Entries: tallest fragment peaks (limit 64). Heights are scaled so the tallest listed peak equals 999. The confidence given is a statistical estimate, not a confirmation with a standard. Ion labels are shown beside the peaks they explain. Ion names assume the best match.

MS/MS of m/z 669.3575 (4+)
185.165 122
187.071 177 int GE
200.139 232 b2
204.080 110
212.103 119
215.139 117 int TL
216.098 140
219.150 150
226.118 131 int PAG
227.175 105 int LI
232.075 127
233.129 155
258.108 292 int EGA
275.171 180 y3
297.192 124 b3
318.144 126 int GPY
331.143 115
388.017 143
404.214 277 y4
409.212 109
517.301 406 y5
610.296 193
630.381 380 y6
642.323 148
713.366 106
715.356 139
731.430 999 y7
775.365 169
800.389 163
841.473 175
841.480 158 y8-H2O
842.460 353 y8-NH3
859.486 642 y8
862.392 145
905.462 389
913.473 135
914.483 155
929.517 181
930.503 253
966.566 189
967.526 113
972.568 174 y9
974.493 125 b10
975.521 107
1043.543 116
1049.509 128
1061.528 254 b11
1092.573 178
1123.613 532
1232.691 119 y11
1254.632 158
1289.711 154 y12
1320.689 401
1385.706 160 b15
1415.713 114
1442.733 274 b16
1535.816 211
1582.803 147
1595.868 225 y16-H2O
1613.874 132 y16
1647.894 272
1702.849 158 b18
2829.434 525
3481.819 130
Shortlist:
#1 AKPGLSSFGESPAGVGPYLQTLIEGAK, probability 0.99
Mods: none | Formula: C121H192N30O38 | Calculated monoisotopic mass: 2673.4014 Da | Precursor error: -0.2 ppm | Matched intensity: 48% | Bond coverage: 13 of 26 | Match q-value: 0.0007 | Protein match: Uncharacterized protein (NEMVEDRAFT_v1g236715, A7RX67) | Precursor neutral mass: 2673.401 Da | Stretches of unproven order: A1-K2, G4-E10, P12-V15, P17-Y18, G25-K27

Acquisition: The biological source of the sample is Nematostella vectensis. Digest: trypsin. Spectra from Q Exactive. Note that fragments of known charge are reported as if singly charged.